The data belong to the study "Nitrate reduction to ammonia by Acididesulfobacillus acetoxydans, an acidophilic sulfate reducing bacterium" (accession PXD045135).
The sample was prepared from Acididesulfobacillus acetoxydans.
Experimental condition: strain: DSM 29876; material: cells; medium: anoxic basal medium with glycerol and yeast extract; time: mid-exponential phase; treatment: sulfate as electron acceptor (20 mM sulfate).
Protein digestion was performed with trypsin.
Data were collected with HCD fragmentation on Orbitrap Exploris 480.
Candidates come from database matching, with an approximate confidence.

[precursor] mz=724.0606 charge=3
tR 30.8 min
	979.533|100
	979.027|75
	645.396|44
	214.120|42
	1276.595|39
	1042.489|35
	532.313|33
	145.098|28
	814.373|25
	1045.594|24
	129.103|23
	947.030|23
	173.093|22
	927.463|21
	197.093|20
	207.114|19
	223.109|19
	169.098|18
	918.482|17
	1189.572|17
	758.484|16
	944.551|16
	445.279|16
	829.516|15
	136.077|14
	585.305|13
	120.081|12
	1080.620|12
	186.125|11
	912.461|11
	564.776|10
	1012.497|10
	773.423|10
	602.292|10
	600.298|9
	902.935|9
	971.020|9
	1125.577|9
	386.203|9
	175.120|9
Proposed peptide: VNPDRPM(+15.99)SVLTDAILSGQLK
Est. probability: 90%
Other candidates: n/a
Mods: oxidation on M7 | Calculated mass: 2169.1464 Da | Bonds covered: 9 of 19 | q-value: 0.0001 | Source protein: Carbon monoxide dehydrogenase (DEACI_1305, A0A8S0WZ83) | Measured neutral mass: 2169.160 Da | Order not fixed by the main ion series: V1-N2, P3-V9, G17-K20
Peaks accounted for:
	979.533|100 (y18^2+ isotope)
	979.027|75 (y18^2+)
	645.396|44 (y6)
	214.120|42 (b2)
	1276.595|39 (?)
	1042.489|35 (?)
	532.313|33 (y5)
	145.098|28 (?)
	814.373|25 (?)
	1045.594|24 (y10)
	129.103|23 (y1-H2O)
	947.030|23 (y18-CH4SO^2+)
	173.093|22 (?)
	927.463|21 (?)
	197.093|20 (b2-NH3)
	207.114|19 (?)
	223.109|19 (?)
	169.098|18 (?)
	918.482|17 (?)
	1189.572|17 (?)
	758.484|16 (y7)
	944.551|16 (y9)
	445.279|16 (y4)
	829.516|15 (y8)
	136.077|14 (?)
	585.305|13 (?)
	120.081|12 (?)
	1080.620|12 (?)
	186.125|11 (a2)
	912.461|11 (?)
	564.776|10 (?)
	1012.497|10 (b9)
	773.423|10 (?)
	602.292|10 (?)
	600.298|9 (?)
	902.935|9 (?)
	971.020|9 (?)
	1125.577|9 (b10)
	386.203|9 (int(LSGQ))
	175.120|9 (?)
Probable second peptide in the scan: TASFDLNDYGFAK, 2+, precursor 724.84. Ions: b2 173.09, y5 585.31, y7 814.37, y8 927.46, y9 1042.49, y11 1276.60